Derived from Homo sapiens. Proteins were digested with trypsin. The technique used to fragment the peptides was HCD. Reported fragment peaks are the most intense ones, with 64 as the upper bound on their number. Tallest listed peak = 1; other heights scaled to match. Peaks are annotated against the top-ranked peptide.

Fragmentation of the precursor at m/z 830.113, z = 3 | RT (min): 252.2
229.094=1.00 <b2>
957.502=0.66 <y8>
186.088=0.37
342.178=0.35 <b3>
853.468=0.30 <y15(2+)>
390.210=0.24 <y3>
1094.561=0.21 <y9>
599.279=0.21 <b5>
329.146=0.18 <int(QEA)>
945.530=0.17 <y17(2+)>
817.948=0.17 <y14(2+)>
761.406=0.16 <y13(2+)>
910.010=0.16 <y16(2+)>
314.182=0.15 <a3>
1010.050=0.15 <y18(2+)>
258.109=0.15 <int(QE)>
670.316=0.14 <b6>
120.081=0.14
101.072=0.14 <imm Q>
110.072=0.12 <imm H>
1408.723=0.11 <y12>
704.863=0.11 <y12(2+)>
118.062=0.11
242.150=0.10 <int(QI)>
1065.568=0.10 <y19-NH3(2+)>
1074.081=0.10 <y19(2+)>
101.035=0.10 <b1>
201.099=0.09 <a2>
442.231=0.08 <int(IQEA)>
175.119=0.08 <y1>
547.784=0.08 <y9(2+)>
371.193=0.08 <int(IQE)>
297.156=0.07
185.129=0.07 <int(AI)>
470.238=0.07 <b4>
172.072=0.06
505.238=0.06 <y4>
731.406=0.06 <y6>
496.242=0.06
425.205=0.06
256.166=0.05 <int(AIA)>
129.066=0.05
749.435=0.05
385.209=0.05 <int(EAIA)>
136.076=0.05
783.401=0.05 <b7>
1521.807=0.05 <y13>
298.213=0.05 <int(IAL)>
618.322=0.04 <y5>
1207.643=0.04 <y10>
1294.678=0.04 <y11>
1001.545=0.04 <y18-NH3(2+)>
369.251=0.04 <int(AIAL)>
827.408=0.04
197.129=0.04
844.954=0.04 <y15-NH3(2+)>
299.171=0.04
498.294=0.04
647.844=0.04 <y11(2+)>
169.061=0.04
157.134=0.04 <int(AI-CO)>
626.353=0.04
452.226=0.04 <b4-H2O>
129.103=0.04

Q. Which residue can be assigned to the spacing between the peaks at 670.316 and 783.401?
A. gap=113.085; residue=leucine or isoleucine (L/I); residue mass=113.084

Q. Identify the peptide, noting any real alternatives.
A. [Carbamyl]-GQIQEAIALINSLHPELLDTNR 99%

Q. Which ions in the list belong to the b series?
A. b1, b2, b3, b4, b5, b6 and b7.